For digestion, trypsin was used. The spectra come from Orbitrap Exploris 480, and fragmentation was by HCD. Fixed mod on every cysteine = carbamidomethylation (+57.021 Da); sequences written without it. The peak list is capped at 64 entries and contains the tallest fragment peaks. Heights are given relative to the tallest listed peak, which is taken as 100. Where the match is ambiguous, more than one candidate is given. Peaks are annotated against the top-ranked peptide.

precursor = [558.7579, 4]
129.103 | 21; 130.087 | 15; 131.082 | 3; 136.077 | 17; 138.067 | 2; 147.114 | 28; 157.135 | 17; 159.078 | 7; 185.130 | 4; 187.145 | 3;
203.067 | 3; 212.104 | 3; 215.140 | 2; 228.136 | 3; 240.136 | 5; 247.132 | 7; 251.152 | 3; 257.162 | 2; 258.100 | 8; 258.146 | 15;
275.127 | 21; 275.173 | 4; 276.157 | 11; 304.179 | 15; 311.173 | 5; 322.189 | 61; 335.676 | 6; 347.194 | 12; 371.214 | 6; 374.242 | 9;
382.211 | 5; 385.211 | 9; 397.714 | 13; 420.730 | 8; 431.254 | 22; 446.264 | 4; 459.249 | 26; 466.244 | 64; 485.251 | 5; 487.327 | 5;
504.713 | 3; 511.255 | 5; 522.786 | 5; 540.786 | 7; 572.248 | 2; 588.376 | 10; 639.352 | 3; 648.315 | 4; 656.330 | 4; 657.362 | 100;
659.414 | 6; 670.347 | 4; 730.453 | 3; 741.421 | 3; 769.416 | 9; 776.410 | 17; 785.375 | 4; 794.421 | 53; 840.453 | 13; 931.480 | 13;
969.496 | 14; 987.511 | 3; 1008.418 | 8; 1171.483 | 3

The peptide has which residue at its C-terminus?
Lysine (K).

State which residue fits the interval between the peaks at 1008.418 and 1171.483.
The gap amounts to 163.065; the matching residue is tyrosine (Y) at residue mass 163.063.

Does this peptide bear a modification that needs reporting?
None to report.

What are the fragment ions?
147.114 y1 +K | 275.173 y2 +Q | 374.242 y3 +V | 487.327 y4 +I | 588.376 y5 +T | 659.414 y6 +A | 730.453 y7 +A | 159.078 b2 +TG | 1008.418 b10 | 504.713 b10++ | 1171.483 b11 +Y | 129.103 y1-H2O | 130.087 y1-NH3 | 257.162 y2-H2O | 258.146 y2-NH3 | 131.082 a2 | 136.077 immonium Y

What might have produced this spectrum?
{"TGSTSSKEDDYESDAATIVQK": "99%"}

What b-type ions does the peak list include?
b2, b10 and b11.

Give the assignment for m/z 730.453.
The peak at m/z 730.453 is the ion y7, which here means the last 7 residues (AATIVQK), charge 1+.